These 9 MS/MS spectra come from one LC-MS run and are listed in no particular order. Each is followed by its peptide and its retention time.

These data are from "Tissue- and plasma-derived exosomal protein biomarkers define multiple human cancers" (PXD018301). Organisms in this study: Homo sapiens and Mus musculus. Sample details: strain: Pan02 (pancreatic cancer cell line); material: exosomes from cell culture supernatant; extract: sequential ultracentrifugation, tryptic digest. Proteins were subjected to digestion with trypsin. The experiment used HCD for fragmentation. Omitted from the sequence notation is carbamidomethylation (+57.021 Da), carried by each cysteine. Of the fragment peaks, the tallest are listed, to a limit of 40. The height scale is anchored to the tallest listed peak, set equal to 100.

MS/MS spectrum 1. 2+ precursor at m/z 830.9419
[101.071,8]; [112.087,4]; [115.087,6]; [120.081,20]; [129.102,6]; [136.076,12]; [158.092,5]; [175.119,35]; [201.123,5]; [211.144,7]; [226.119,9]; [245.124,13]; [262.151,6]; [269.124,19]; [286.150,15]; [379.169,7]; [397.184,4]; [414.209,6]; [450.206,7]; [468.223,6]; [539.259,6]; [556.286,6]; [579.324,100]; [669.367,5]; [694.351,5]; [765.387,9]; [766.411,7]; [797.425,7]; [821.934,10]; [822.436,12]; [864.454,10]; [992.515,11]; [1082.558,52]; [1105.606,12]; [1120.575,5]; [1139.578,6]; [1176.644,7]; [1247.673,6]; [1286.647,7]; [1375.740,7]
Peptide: ERQAALQVADGFISR, 99%
Explained peaks: 101.071 Imm-Q | 112.087 Imm-R-NH3 | 120.081 Imm-F | 158.092 y1-NH3 | 175.119 y1 | 201.123 int. IS | 245.124 y2-NH3 | 262.151 y2 | 269.124 b2-NH3 | 286.150 b2 | 397.184 b3-NH3 | 414.209 b3 | 468.223 b4-NH3 | 539.259 b5-NH3 | 556.286 b5 | 579.324 y5 | 669.367 b6 | 694.351 y6 | 765.387 y7 | 797.425 b7 | 821.934 parent-H2O 2+ | 822.436 parent-NH3 2+ | 864.454 y8 | 992.515 y9 | 1082.558 b10 | 1105.606 y10 | 1139.578 b11 | 1176.644 y11 | 1247.673 y12 | 1286.647 b12 | 1375.740 y13
Elution time: 73.1 minutes

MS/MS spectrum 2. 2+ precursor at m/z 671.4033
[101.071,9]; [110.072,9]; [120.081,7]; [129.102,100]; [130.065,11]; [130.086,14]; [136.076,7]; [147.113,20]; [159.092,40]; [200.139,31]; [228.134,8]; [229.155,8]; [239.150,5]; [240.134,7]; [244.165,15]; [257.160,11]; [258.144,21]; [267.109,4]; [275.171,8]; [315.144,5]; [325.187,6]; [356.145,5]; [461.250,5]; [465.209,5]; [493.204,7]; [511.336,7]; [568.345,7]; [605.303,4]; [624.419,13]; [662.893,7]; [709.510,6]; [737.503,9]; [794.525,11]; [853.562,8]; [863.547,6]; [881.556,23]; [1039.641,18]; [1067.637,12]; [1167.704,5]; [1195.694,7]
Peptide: RVVGVLLGSWQK, 99%
Explained peaks: 101.071 Imm-Q | 129.102 y1-H2O | 130.086 y1-NH3 | 147.113 y1 | 159.092 Imm-W | 239.150 b2-NH3 | 257.160 y2-H2O | 258.144 y2-NH3 | 275.171 y2 | 315.144 int. WQ | 461.250 y3 | 511.336 b5 | 605.303 y5 | 624.419 b6 | 662.893 parent-NH3 2+ | 709.510 a7 | 737.503 b7 | 794.525 b8 | 853.562 a9 | 863.547 b9-H2O | 881.556 b9 | 1039.641 a10 | 1067.637 b10 | 1167.704 a11 | 1195.694 b11
Elution time: 72.4 minutes

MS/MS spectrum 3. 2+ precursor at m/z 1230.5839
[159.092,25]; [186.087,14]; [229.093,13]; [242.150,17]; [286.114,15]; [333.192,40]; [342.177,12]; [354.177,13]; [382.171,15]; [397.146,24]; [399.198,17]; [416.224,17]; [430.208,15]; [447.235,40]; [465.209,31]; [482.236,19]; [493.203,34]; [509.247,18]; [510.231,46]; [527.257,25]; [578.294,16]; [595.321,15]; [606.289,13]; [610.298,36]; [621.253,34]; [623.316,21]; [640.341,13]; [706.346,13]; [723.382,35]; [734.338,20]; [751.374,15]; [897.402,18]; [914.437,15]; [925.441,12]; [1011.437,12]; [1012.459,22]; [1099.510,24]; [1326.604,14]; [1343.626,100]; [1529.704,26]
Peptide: LGGNGQLQYWPFSSSDLYNWK, 99%
Explained peaks: 159.092 Imm-W | 186.087 int. GQ | 229.093 int. GGN | 242.150 int. QL | 286.114 int. GGNG | 333.192 y2 | 342.177 b4 | 382.171 b5-NH3 | 399.198 b5 | 430.208 y3-NH3 | 447.235 y3 | 509.247 b6-H2O | 510.231 b6-NH3 | 527.257 b6 | 610.298 y4 | 621.253 int. PFSSSD | 623.316 b7-NH3 | 640.341 b7 | 723.382 y5 | 751.374 b8-NH3 | 914.437 b9-NH3 | 925.441 y7 | 1099.510 y9 | 1326.604 y11-NH3 | 1343.626 y11 | 1529.704 y12
Elution time: 123.4 minutes

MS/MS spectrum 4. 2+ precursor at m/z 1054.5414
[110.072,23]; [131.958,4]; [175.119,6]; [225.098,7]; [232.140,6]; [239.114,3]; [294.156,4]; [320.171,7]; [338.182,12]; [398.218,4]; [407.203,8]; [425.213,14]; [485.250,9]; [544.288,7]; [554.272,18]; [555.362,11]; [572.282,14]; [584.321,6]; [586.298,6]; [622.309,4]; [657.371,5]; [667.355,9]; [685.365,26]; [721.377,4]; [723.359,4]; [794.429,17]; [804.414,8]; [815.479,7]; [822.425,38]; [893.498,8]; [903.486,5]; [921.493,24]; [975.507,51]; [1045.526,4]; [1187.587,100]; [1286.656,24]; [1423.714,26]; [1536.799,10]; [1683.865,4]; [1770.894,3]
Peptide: VTHSFLHVPDCPYPLLGR, 99%
Explained peaks: 110.072 Imm-H | 175.119 y1 | 225.098 int. HS | 232.140 y2 | 239.114 int. TH | 320.171 b3-H2O | 338.182 b3 | 398.218 int. FLH | 407.203 b4-H2O | 425.213 b4 | 485.250 int. HSFL | 544.288 a5 | 554.272 b5-H2O | 555.362 y5 | 572.282 b5 | 657.371 a6 | 667.355 b6-H2O | 685.365 b6 | 794.429 a7 | 804.414 b7-H2O | 815.479 y7 | 822.425 b7 | 893.498 a8 | 903.486 b8-H2O | 921.493 b8 | 975.507 y8 | 1045.526 parent-H2O 2+ | 1187.587 y10 | 1286.656 y11 | 1423.714 y12 | 1536.799 y13 | 1683.865 y14 | 1770.894 y15
Elution time: 88.4 minutes

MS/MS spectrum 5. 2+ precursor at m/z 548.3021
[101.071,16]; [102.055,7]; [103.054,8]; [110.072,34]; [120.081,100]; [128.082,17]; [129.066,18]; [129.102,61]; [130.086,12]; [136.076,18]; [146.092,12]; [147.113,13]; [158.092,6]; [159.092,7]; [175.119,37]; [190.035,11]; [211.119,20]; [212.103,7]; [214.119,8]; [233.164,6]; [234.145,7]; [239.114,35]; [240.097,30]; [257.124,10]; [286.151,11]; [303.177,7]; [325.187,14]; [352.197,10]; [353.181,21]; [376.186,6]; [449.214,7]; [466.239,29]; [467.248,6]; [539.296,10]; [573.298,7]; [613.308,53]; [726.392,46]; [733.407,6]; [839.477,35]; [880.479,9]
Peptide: QQILFYQR, 99%
Explained peaks: 101.071 a1 | 120.081 Imm-F | 136.076 Imm-Y | 158.092 y1-NH3 | 175.119 y1 | 239.114 b2-H2O | 240.097 b2-NH3 | 257.124 b2 | 286.151 y2-NH3 | 303.177 y2 | 352.197 b3-H2O | 353.181 b3-NH3 | 449.214 y3-NH3 | 466.239 y3 | 539.296 parent-H2O 2+ | 613.308 y4 | 726.392 y5 | 839.477 y6
Elution time: 67.4 minutes

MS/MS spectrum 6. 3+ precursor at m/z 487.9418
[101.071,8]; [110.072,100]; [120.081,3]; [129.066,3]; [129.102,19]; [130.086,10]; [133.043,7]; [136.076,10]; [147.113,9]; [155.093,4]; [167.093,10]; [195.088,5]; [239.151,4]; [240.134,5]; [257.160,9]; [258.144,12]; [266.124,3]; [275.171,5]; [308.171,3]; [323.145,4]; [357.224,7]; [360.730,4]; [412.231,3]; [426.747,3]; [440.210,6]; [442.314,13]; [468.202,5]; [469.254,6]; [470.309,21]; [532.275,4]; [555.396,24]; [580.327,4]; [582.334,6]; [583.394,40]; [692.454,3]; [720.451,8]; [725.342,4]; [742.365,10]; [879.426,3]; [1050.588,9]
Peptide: RLSIIHCLGHQK, 99%
Explained peaks: 101.071 Imm-Q | 110.072 Imm-H | 129.102 y1-H2O | 130.086 y1-NH3 | 133.043 Imm-C(cam) | 147.113 y1 | 167.093 int. GH-CO | 195.088 int. GH | 257.160 y2-H2O | 258.144 y2-NH3 | 266.124 int. HQ | 275.171 y2 | 308.171 int. LGH | 323.145 int. GHQ | 357.224 b3 | 360.730 b6 2+ | 412.231 y3 | 442.314 a4 | 468.202 int. HCLG | 469.254 y4 | 470.309 b4 | 555.396 a5 | 582.334 y5 | 583.394 b5 | 692.454 a6 | 720.451 b6 | 725.342 y6-NH3 | 742.365 y6 | 879.426 y7 | 1050.588 b9
Elution time: 46.6 minutes

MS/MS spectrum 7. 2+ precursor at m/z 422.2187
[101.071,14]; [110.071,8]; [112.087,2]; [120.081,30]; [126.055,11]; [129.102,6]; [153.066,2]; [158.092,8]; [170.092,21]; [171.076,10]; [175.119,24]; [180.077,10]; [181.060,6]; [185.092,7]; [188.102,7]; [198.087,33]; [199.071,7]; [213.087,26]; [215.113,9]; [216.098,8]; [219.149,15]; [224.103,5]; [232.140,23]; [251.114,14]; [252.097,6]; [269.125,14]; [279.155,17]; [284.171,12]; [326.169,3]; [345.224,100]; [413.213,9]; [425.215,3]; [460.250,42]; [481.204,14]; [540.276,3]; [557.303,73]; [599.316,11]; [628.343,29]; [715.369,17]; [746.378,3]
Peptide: QSAPSPTR, 98%
Explained peaks: 101.071 a1 | 112.087 Imm-R-NH3 | 158.092 y1-NH3 | 175.119 y1 | 185.092 int. PS | 188.102 a2 | 198.087 b2-H2O | 199.071 b2-NH3 | 216.098 b2 | 269.125 b3-H2O | 279.155 y5 2+ | 413.213 parent-H2O 2+ | 460.250 y4 | 540.276 y5-NH3 | 557.303 y5 | 628.343 y6 | 715.369 y7
Elution time: 33.1 minutes

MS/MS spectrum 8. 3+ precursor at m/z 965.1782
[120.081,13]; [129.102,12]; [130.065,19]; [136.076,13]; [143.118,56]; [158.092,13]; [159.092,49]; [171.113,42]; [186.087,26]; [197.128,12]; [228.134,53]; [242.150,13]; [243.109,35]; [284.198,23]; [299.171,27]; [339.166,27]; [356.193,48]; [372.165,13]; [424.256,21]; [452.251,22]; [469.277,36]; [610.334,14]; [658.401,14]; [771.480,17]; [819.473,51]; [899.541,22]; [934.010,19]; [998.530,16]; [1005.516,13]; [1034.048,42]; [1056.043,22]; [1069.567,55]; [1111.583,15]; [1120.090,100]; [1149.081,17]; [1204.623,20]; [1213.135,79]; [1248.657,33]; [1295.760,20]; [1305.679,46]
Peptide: GLINAWTAAENDRWPWIQINLQRK, 99%
Explained peaks: 129.102 y1-H2O | 143.118 a2 | 158.092 int. NA-CO | 159.092 Imm-W | 171.113 b2 | 186.087 int. NA | 228.134 int. IN | 242.150 int. IQ | 284.198 b3 | 299.171 int. INA | 356.193 int. QIN | 372.165 int. NAW | 452.251 b5-NH3 | 469.277 b5 | 658.401 y5 | 771.480 y6 | 819.473 y12 2+ | 899.541 y7 | 934.010 y14 2+ | 998.530 y15 2+ | 1034.048 y16 2+ | 1069.567 y17 2+ | 1111.583 y18-NH3 2+ | 1120.090 y18 2+ | 1204.623 y19-NH3 2+ | 1213.135 y19 2+ | 1248.657 y20 2+ | 1295.760 y10 | 1305.679 y21 2+
Elution time: 117.2 minutes

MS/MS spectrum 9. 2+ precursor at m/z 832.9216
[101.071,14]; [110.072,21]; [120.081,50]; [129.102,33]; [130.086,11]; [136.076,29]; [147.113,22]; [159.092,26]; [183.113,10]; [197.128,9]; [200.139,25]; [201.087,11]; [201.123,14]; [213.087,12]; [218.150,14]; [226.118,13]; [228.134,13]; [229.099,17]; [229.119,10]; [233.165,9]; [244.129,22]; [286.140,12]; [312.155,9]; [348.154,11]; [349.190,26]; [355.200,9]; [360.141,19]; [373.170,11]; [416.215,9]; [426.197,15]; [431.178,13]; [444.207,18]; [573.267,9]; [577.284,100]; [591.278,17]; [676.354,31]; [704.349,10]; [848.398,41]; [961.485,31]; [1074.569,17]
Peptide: SGVEAFILGDVPMMAK, 99%
Explained peaks: 120.081 Imm-F | 129.102 y1-H2O | 130.086 y1-NH3 | 147.113 y1 | 197.128 int. VP | 200.139 y2-H2O | 201.087 int. EA | 201.123 y2-NH3 | 218.150 y2 | 226.118 b3-H2O | 229.099 int. PM | 229.119 int. VE | 244.129 b3 | 286.140 int. GVE | 312.155 int. DVP | 348.154 int. EAF | 349.190 y3 | 360.141 int. PMM | 373.170 b4 | 416.215 a5 | 426.197 b5-H2O | 431.178 int. PMMA | 444.207 b5 | 573.267 b6-H2O | 577.284 y5 | 591.278 b6 | 676.354 y6 | 848.398 y8 | 961.485 y9 | 1074.569 y10
Elution time: 117.2 minutes